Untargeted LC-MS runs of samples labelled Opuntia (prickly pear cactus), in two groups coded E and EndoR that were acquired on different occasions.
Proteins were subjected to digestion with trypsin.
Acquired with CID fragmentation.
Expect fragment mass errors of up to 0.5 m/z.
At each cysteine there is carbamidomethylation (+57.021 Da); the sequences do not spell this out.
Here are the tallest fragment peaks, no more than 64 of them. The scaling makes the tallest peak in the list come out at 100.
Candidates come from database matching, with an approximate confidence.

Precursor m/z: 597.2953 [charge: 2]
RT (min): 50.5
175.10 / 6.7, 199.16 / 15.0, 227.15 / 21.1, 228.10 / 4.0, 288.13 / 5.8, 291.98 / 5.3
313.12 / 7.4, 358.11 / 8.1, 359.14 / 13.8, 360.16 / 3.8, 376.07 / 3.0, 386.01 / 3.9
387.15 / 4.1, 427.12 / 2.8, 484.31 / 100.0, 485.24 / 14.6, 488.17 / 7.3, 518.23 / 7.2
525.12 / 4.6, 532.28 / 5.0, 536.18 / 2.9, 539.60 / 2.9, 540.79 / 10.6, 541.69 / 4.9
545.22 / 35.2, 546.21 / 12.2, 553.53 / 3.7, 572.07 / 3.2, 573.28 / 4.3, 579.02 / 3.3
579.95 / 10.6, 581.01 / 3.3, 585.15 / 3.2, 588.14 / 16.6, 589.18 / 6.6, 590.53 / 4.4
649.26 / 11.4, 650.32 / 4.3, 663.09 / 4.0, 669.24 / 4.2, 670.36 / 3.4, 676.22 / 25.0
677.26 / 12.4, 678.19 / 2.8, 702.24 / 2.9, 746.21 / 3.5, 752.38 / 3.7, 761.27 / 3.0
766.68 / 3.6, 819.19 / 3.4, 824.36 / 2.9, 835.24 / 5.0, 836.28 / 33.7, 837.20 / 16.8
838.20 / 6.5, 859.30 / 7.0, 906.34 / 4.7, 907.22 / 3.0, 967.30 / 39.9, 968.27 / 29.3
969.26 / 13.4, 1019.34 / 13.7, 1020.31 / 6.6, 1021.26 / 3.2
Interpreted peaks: y1 (175.10), y2 (288.13), y3 (359.14), y4 (488.17), y5 (545.22), y6 (676.22), y7 (836.28), y8 (967.30), y8++ (484.31), y9++ (540.79), b2 (227.15), b3 (358.11), b4 (518.23), b5 (649.26), b7 (835.24), b8 (906.34), b9 (1019.34), y7-NH3 (819.19), a2 (199.16), prec-H2O++ (588.14), y3 iso1 (360.16), y5 iso1 (546.21), b5 iso1 (650.32), y6 iso1 (677.26), y7 iso1 (837.20), b8 iso1 (907.22), y8 iso1 (968.27), b9 iso1 (1020.31)
Peptide candidates:
* LLMCMGEAIR	0.65
* LLMCMGEALR	0.35
These differ only by I and L, which have the same mass.